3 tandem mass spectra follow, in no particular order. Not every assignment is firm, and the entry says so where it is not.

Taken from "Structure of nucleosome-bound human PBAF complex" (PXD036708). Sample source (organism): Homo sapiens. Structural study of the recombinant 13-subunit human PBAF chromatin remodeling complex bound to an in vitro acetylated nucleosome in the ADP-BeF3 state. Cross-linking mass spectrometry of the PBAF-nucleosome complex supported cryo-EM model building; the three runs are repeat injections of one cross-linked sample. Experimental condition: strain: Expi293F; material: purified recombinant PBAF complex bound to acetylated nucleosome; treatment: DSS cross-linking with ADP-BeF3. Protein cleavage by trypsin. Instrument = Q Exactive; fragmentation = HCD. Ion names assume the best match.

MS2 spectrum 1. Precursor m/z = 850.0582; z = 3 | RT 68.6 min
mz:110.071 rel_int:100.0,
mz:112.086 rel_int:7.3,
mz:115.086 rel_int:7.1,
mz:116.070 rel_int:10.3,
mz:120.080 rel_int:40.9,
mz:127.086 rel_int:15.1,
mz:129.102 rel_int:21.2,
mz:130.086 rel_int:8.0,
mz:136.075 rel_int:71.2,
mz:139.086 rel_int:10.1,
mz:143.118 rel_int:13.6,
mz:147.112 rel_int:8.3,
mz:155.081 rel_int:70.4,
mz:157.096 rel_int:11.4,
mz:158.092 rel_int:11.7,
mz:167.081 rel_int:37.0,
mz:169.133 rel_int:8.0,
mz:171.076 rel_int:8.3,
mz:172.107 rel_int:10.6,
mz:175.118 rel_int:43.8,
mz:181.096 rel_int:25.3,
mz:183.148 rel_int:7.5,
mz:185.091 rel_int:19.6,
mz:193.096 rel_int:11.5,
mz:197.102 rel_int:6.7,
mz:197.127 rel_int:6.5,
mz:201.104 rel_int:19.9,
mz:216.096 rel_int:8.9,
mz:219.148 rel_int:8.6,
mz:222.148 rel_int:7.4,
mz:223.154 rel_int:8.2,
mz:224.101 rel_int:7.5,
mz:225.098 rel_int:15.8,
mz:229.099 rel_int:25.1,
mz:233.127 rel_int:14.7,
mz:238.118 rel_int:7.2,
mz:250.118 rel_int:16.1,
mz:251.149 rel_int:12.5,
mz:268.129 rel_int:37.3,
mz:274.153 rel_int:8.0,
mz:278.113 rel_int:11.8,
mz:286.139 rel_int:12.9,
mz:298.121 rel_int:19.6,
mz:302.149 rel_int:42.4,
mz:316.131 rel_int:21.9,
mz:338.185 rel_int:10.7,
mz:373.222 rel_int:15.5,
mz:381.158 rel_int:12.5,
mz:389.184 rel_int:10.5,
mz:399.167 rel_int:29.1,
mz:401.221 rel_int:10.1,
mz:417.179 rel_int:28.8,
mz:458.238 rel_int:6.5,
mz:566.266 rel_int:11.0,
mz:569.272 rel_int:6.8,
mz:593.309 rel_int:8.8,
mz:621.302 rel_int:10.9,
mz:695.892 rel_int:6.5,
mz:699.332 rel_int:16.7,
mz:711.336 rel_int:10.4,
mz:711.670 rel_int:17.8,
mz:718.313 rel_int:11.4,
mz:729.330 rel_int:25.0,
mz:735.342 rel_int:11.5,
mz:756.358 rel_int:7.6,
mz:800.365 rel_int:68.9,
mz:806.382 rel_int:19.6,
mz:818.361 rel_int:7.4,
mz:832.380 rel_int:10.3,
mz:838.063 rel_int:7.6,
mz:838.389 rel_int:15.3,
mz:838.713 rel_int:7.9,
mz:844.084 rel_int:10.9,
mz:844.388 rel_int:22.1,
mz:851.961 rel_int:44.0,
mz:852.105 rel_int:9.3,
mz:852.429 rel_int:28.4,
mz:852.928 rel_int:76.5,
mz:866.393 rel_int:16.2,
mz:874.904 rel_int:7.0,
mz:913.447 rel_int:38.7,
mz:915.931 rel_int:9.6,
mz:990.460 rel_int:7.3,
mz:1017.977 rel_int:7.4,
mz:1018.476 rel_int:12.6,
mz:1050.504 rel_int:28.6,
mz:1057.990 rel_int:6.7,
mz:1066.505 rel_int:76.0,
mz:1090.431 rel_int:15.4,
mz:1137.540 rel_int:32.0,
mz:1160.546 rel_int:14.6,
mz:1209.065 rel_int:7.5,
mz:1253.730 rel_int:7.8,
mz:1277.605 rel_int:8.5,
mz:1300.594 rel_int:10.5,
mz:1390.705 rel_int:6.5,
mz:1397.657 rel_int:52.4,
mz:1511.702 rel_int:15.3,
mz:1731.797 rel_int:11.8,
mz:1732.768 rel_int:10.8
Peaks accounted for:
y1: 175.118
y2: 338.185
y4: 566.266
y5: 729.330
y6: 800.365
y7: 913.447
y8: 1050.504
y9: 1137.540
y9^2+: 569.272
y10: 1300.594
y11: 1397.657
y11^2+: 699.332
y12: 1511.702
y12^2+: 756.358
y14: 1731.797
y14^2+: 866.393
y15^2+: 915.931
y17^2+: 1017.977
y18^2+: 1066.505
y20^2+: 1160.546
y21^2+: 1209.065
y21^3+: 806.382
b2: 229.099
b3: 316.131
b4: 417.179
b7: 718.313
b15^2+: 818.361
b16^2+: 874.904
y1-NH3: 158.092
y18-NH3^2+: 1057.990
b3-H2O: 298.121
b4-H2O: 399.167
a2: 201.104
a4: 389.184
precursor-NH3^3+: 844.388
int(PG-CO): 127.086
int(VG-CO): 129.102
int(PG): 155.081
int(VG): 157.096
int(PS-H2O): 167.081
int(PS): 185.091
int(SH-CO): 197.102
int(HL-CO): 223.154
int(SH): 225.098
int(YN-CO): 250.118
int(HL): 251.149
int(PST-H2O): 268.129
int(YN): 278.113
int(PST): 286.139
int(PGF): 302.149
int(PGFVG): 458.238
int(PGFVGY): 621.302
imm H: 110.071
imm R-NH3: 112.086
imm F: 120.080
imm Y: 136.075
y17^2+ 13C: 1018.476
Candidate: MPSTPGFVGYNPYSHLAYNNYR
Conf.: high, 99%
Elemental formula: C117H162N30O33S
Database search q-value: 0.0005

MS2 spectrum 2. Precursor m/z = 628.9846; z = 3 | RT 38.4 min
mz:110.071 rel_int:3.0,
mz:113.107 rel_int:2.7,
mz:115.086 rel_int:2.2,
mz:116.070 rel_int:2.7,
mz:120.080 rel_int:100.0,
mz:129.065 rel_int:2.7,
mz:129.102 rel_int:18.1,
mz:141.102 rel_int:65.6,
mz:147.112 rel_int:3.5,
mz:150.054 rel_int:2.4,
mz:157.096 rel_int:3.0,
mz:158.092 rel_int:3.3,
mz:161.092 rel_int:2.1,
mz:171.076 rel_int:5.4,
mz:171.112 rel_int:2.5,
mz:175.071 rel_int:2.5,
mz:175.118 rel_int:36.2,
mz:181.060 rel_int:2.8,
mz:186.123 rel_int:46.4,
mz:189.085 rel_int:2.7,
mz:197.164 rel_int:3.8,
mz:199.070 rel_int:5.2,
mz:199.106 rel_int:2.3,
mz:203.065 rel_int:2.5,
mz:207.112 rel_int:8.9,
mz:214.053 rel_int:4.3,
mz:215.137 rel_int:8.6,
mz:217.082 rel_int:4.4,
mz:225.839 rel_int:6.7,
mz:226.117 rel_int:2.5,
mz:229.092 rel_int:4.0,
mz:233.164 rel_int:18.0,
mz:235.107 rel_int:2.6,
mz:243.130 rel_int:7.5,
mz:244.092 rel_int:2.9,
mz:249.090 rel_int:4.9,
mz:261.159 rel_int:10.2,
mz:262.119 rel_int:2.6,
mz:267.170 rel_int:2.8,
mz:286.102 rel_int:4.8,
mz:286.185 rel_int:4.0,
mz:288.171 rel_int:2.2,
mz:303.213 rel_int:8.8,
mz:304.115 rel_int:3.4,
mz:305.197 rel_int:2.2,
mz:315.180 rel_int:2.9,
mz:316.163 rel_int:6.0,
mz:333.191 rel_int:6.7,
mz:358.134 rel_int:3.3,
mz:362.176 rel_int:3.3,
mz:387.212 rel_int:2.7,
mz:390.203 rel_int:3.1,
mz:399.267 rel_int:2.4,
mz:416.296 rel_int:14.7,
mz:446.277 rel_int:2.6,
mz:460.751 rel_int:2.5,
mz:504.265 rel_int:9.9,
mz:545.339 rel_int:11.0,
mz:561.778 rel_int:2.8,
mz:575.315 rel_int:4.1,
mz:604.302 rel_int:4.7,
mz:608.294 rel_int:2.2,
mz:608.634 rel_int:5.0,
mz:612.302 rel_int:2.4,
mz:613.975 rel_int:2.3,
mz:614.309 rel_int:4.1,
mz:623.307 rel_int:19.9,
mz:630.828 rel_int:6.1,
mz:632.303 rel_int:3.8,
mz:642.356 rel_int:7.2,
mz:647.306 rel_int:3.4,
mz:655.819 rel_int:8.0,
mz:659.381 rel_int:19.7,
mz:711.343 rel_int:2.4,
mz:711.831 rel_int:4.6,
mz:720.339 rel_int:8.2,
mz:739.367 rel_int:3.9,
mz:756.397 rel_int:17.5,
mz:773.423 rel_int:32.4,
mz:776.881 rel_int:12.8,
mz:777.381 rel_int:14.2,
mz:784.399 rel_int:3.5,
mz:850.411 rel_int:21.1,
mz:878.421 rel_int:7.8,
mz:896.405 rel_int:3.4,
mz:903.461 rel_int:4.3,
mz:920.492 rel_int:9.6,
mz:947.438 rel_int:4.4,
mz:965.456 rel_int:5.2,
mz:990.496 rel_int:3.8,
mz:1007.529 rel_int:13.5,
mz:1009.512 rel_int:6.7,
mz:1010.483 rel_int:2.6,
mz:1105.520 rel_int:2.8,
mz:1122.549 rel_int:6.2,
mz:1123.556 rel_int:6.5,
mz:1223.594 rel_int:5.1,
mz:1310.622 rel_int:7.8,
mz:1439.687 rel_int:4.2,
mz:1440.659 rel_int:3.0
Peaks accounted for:
y1: 175.118
y2: 303.213
y3: 416.296
y4: 545.339
y5: 659.381
y6: 773.423
y6^2+: 387.212
y7: 920.492
y7^2+: 460.751
y8: 1007.529
y8^2+: 504.265
y9: 1122.549
y9^2+: 561.778
y10: 1223.594
y10^2+: 612.302
y11: 1310.622
y11^2+: 655.819
y12^2+: 720.339
y13^2+: 776.881
y14^2+: 850.411
b1: 186.123
b2: 333.191
b3: 446.277
b4: 575.315
b7: 878.421
b8: 965.456
y1-NH3: 158.092
y2-NH3: 286.185
y3-NH3: 399.267
y5-NH3: 642.356
y6-NH3: 756.397
y7-NH3: 903.461
y8-NH3: 990.496
y9-NH3: 1105.520
y11-NH3^2+: 647.306
y12-NH3^2+: 711.831
b2-H2O: 315.180
b2-NH3: 316.163
b8-H2O: 947.438
a2: 305.197
precursor-NH3^3+: 623.307
int(ST-CO): 161.092
int(ST-H2O): 171.076
int(DS-CO): 175.071
int(ST): 189.085
int(ES-H2O): 199.070
int(DS): 203.065
int(SF-CO): 207.112
int(ES): 217.082
int(NN): 229.092
int(FL-CO): 233.164
int(SF): 235.107
int(NE): 244.092
int(FL): 261.159
int(FN): 262.119
int(STD-H2O): 286.102
int(STD): 304.115
int(NNE): 358.134
int(FLE): 390.203
imm F: 120.080
y13^2+ 13C: 777.381
y9 13C: 1123.556
Candidate: [Carbamidomethyl]-KFLESTDSFNNELKR
Conf.: medium, 80%
Lower-ranked matches: K[Carbamidomethyl]FLESTDSFNNELKR [very low, 10%]

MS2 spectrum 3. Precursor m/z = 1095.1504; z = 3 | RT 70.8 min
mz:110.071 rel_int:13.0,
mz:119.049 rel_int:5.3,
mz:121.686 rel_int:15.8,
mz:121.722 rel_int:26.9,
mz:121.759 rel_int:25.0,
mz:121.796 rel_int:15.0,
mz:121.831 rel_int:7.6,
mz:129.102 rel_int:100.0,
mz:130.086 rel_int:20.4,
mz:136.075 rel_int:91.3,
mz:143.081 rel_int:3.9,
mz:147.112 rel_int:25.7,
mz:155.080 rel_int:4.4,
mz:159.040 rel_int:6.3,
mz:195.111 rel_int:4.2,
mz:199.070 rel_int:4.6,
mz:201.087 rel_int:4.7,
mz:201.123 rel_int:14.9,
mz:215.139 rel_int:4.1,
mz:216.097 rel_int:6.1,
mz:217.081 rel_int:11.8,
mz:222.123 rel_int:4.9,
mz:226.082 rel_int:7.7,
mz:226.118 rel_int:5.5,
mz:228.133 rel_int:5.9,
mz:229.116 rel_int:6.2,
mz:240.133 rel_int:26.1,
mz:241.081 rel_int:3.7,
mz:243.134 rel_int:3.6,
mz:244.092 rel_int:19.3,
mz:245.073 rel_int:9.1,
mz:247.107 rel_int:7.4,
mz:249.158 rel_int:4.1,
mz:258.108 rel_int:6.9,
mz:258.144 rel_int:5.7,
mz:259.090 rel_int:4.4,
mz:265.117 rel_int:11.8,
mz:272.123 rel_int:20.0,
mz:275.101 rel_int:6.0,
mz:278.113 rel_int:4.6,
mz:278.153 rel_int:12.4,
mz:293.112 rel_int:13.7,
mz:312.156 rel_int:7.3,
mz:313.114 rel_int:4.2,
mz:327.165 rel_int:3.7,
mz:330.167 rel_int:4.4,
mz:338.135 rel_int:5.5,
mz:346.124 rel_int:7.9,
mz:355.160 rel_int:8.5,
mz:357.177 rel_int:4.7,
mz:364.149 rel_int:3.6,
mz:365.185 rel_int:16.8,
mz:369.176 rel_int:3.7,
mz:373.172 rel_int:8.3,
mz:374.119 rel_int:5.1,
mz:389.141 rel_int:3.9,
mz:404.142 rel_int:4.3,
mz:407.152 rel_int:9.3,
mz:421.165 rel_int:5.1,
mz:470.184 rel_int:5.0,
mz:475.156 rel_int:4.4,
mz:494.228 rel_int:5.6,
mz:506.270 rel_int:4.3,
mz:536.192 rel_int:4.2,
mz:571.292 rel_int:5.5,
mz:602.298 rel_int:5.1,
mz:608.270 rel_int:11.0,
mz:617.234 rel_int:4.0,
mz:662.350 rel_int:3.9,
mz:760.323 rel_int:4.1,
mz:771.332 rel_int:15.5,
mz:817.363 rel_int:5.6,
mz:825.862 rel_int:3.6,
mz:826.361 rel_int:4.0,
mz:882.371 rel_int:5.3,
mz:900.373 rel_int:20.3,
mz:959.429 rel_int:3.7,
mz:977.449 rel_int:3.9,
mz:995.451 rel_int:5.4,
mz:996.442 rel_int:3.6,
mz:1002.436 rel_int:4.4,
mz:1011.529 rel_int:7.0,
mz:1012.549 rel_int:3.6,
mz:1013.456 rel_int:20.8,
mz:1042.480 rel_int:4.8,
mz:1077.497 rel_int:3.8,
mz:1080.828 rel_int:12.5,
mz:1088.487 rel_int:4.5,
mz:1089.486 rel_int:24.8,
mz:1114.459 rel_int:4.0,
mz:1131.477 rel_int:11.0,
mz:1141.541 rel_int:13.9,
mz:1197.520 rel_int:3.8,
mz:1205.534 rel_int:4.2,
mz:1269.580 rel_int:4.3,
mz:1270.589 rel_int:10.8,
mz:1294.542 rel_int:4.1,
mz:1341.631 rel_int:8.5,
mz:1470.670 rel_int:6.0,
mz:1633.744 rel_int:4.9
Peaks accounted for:
y1: 147.112
y2: 278.153
y3: 365.185
y4: 494.228
y5: 608.270
y6: 771.332
y7: 900.373
y8: 1013.456
y9: 1141.541
y10: 1270.589
y11: 1341.631
y12: 1470.670
y13: 1633.744
y13^2+: 817.363
y16^2+: 995.451
y19^2+: 1205.534
y20^2+: 1269.580
b1: 159.040
b2: 272.123
b3: 373.172
b5: 617.234
b8: 1002.436
b9: 1131.477
b10: 1294.542
b13^2+: 825.862
y1-H2O: 129.102
y1-NH3: 130.086
y7-H2O: 882.371
y8-NH3: 996.442
b3-H2O: 355.160
b4-H2O: 470.184
b9-NH3: 1114.459
precursor-NH3^3+: 1089.486
int(TD-H2O): 199.070
int(EA): 201.087
int(LT): 215.139
int(NE-CO): 216.097
int(TD): 217.081
int(NE-H2O): 226.082
int(LN): 228.133
int(EK-H2O): 240.133
int(EE-H2O): 241.081
int(IE): 243.134
int(NE): 244.092
int(QE): 258.108
int(EK): 258.144
int(EE): 259.090
int(EY-CO): 265.117
int(EY-H2O): 275.101
int(YN): 278.113
int(EY): 293.112
int(LTD-H2O): 312.156
int(LTD): 330.167
int(TDE): 346.124
int(LNE): 357.177
int(YEA): 364.149
int(DEE): 374.119
int(NEY): 407.152
imm Y: 136.075
b13^2+ 13C: 826.361
Candidate: [Carbamyl]-DLTDEEKQEYLNEYEAEKIEYNESMK
Conf.: fairly high, 90%
Elemental formula: C140H211N33O56S
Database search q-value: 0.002